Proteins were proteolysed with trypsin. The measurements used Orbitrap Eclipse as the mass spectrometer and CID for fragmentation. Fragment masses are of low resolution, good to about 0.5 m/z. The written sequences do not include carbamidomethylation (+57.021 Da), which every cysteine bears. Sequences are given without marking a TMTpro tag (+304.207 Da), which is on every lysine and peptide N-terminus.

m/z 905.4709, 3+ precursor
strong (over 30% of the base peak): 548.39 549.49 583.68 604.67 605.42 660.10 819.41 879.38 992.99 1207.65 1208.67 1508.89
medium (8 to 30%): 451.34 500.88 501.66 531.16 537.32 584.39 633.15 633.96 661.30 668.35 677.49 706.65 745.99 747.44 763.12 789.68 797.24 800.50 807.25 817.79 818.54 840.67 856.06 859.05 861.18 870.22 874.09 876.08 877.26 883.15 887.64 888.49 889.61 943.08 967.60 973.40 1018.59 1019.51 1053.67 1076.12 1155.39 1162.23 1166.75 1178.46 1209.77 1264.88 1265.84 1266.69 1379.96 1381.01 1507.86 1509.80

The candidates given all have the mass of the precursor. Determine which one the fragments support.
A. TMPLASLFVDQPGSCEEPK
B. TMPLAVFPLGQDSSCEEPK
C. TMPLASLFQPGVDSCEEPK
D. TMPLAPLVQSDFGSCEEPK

A fits best.

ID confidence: 99%
Peak identities: {"y1": 451.34, "y2": 548.39, "y3": 677.49, "y6": 1053.67, "y8": 1207.65, "y9²⁺": 668.35, "y18²⁺": 1155.39, "b2": 537.32, "b4": 747.44, "b7": 1018.59, "b9": 1264.88, "b9²⁺": 633.15, "b11": 1507.86, "b16²⁺": 1019.51, "b5-H2O": 800.50, "y2 13C": 549.49}